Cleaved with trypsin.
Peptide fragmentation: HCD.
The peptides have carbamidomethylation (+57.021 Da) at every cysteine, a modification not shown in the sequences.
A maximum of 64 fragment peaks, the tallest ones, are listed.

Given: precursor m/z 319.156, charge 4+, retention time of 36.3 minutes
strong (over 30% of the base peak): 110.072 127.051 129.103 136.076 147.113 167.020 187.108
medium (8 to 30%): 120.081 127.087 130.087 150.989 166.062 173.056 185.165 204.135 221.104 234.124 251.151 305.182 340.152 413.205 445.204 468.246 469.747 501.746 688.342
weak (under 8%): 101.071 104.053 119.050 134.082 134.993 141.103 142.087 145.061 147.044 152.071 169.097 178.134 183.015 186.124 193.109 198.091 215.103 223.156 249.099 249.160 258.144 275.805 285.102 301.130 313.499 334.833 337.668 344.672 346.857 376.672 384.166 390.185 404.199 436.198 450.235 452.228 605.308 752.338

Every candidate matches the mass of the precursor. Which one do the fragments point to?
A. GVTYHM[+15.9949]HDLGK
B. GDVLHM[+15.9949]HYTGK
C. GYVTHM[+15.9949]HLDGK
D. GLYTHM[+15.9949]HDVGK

Chosen: B (GDVLHM[+15.9949]HYTGK). b and y ions matched to peaks: 3 for A, 11 for B, 2 for C and 2 for D.

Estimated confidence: firm
Assignments: 104.053: imm. M | 110.072: imm. H | 129.103: y1-H2O | 130.087: y1-NH3 | 136.076: imm. Y | 145.061: a2 | 147.113: y1 | 173.056: b2 | 186.124: y2-H2O | 187.108: y2-NH3 | 204.135: y2 | 305.182: y3 | 334.833: y8+++ | 344.672: y6-CH4SO++ | 376.672: y6++ | 413.205: y7-CH4SO++ | 436.198: y7-H2O++ | 445.204: y7++ | 450.235: y4-H2O | 468.246: y4 | 469.747: y8-CH4SO++ | 501.746: y8++ | 605.308: y5 | 688.342: y6-CH4SO | 752.338: y6